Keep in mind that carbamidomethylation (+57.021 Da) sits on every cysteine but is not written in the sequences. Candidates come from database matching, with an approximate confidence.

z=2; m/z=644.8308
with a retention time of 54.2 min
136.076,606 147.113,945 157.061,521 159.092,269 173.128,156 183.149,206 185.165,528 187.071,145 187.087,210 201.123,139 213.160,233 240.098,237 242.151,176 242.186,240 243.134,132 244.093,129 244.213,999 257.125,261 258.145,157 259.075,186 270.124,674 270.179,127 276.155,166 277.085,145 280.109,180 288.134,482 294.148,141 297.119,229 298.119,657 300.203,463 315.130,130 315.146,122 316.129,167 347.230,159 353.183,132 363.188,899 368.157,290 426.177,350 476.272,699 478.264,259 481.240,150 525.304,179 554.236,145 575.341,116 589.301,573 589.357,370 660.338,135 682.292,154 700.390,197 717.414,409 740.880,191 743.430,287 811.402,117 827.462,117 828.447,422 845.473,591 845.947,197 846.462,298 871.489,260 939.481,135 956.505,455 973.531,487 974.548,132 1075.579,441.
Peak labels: 147.113 y1 | 363.188 y3 | 476.272 y4 | 298.119 b2-H2O | 845.473 y7 | 973.531 y8 | 288.134 a2 | 956.505 y8-NH3 | 828.447 y7-NH3 | 717.414 y6 | 589.357 y5 | 426.177 b3-H2O | 159.092 imm. W | 257.125 int. QQ | 478.264 y8-H2O 2+ | 700.390 y6-NH3 | 242.151 int. QI | 316.129 b2 | 276.155 y2 | 258.145 y2-H2O | 173.128 int. LS-CO | 682.292 b5-H2O | 554.236 b4-H2O | 201.123 int. LS | 315.146 int. WQ | 827.462 y7-H2O
Shortlist: {"EWQQQILSEK": "99%"}
Mass error: +0.9 ppm | Intensity explained: 47% | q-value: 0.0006 | Protein's organism: Entamoeba histolytica | Measured neutral mass: 1287.647 Da | Order taken from the database: E1-W2

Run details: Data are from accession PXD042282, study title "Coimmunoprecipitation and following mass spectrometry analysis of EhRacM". The biological material was derived from Entamoeba histolytica HM-1:IMSS. Experimental condition: strain: HM-1:IMSS; material: trophozoites; genotype: empty vector (pEhEx-HA mock); treatment: DSP crosslinking; medium: BIS medium; extract: anti-HA co-immunoprecipitation eluate. Digestion was done with trypsin. Spectrometer: Orbitrap Fusion Lumos.